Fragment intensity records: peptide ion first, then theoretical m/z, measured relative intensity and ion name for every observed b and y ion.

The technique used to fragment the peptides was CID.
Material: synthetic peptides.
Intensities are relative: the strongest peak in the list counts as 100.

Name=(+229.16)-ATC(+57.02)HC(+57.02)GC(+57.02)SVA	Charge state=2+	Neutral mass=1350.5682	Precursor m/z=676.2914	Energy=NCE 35
mass         norm. int. % assignment
======================================
402.255      3            b2
430.191      13           b5 2+
458.702      16           b6 2+
493.208      21           y5
538.717      100          b7 2+
562.286      11           b3
582.233      50           b8 2+
631.768      47           b9 2+
653.238      11           y6
699.345      26           b4
790.297      5            y7
859.375      16           b5
916.397      8            b6

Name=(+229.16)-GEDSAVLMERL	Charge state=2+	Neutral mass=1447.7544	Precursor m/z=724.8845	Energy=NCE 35
mass         norm. int. % assignment
======================================
287.192      2            b1
288.203      7            y2
380.723      3            y6 2+
416.234      8            b2
417.246      3            y3
459.758      3            y8 2+
531.261      59           b3
548.286      3            y4
581.792      2            y10 2+
618.293      7            b4
659.337      100          b10 2+
661.370      12           y5
689.330      15           b5
760.439      5            y6
788.399      24           b6
831.476      3            y7
901.483      19           b7
918.508      54           y8
1032.523     8            b8
1033.535     8            y9
1161.566     12           b9
1162.577     7            y10

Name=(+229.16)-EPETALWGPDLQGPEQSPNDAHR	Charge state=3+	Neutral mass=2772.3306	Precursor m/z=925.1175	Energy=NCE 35
mass         norm. int. % assignment
======================================
312.178      3            y2
355.172      6            y6 2+
359.213      8            b1
383.215      19           y3
398.688      2            y7 2+
456.266      6            b2
462.718      2            y8 2+
498.242      4            y4
527.239      1            y9 2+
575.765      9            y10 2+
585.308      6            b3
604.276      32           y11 2+
612.285      3            y5
668.305      6            y12 2+
686.356      10           b4
709.338      55           y6
724.847      25           y13 2+
757.393      35           b5
782.361      2            y14 2+
796.370      47           y7
830.887      16           y15 2+
859.398      43           y16 2+
870.477      100          b6
952.438      20           y17 2+
1008.980     3            y18 2+
1044.498     3            y19 2+
1053.471     6            y9
1056.556     86           b7
1095.022     3            y20 2+
1113.578     50           b8
1150.524     38           y10
1159.543     1            y21 2+
1207.545     86           y11
1210.631     2            b9
1300.117     25           b22 2+
1325.657     27           b10
1335.604     13           y12
1438.742     11           b11
1448.688     4            y13
1563.715     1            y14
1566.800     25           b12
1623.822     11           b13
1660.767     5            y15
1717.789     5            y16
1849.917     2            b15

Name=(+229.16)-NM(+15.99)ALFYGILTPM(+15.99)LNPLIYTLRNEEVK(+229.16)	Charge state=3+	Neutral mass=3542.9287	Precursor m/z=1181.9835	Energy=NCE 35
mass         norm. int. % assignment
======================================
376.276      20           y1
675.370      10           b4
822.438      20           b5
852.498      10           y12 2+
909.520      10           y13 2+
985.501      20           b6
1042.523     20           b7
1088.106     80           y16 2+
1116.657     20           y7
1138.630     40           y17 2+
1155.607     100          b8
1195.172     20           y18 2+
1251.714     10           y19 2+
1268.691     30           b9
1280.224     20           y20 2+
1361.756     50           y21 2+
1369.739     40           b10
1380.768     10           y9
1406.261     20           b22 2+
1435.290     30           y22 2+
1470.782     20           b23 2+
1491.832     10           y23 2+
1527.351     20           y24 2+
1535.303     30           b24 2+
1584.837     20           b25 2+
1600.869     10           y25 2+

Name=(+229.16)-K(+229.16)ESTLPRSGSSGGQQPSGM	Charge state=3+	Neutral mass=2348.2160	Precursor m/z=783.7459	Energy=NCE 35
mass         norm. int. % assignment
======================================
391.165      11           y4
452.779      1            b4 2+
509.321      3            b5 2+
587.428      2            b1
635.898      2            b7 2+
666.802      1            y14 2+
679.414      1            b8 2+
707.925      1            b9 2+
716.471      1            b2
751.441      7            b10 2+
823.467      2            b12 2+
851.978      2            b13 2+
916.007      23           b14 2+
980.037      100          b15 2+
1017.634     2            b5
1072.079     1            b17 2+
1100.590     2            b18 2+
1332.596     1            y14

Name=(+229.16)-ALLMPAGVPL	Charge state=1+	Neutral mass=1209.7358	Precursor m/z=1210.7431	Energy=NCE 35
mass         norm. int. % assignment
======================================
414.291      4            b2
527.375      12           b3
553.334      1            y6
658.416      32           b4
826.506      4            b6
883.527      17           b7
982.596      100          b8
1079.648     1            b9

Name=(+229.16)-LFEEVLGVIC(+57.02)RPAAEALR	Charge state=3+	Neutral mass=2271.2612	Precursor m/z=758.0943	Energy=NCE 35
mass         norm. int. % assignment
======================================
288.203      1            y2
315.682      1            y6 2+
343.254      19           b1
359.240      31           y3
364.208      2            y7 2+
442.259      3            y8 2+
488.283      2            y4
490.323      11           b2
522.274      4            y9 2+
559.320      6            y5
578.816      3            y10 2+
619.365      20           b3
628.351      2            y11 2+
630.357      3            y6
656.861      18           y12 2+
713.403      14           y13 2+
727.410      72           y7
748.408      27           b4
762.938      5            y14 2+
773.437      11           b11 2+
827.459      39           y15 2+
847.476      28           b5
857.482      5            b13 2+
883.511      2            y8
891.980      28           y16 2+
893.000      22           b14 2+
957.521      100          b15 2+
960.560      20           b6
965.514      89           y17 2+
993.040      66           b16 2+
1017.582     24           b7
1043.542     1            y9
1049.582     71           b17 2+
1116.650     20           b8
1156.625     1            y10
1229.734     6            b9
1389.765     1            b10

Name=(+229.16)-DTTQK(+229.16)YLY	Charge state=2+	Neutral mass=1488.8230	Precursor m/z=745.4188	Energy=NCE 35
mass         norm. int. % assignment
======================================
345.197      11           b1
446.245      4            b2
516.808      31           b5 2+
547.292      4            b3
573.324      4            y7 2+
598.340      61           b6 2+
654.882      100          b7 2+
675.351      6            b4
815.486      7            y4
943.545      6            y5
1032.609     1            b5
1044.593     7            y6
1145.640     13           y7

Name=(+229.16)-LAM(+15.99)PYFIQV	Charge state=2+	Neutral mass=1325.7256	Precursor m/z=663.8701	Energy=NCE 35
mass         norm. int. % assignment
======================================
246.145      26           y2
343.254      4            b1
359.229      21           y3
414.291      6            b2
506.297      15           y4
561.327      34           b3
766.413      23           y6
821.443      34           b5
913.449      4            y7
968.511      100          b6
984.486      4            y8
1081.595     91           b7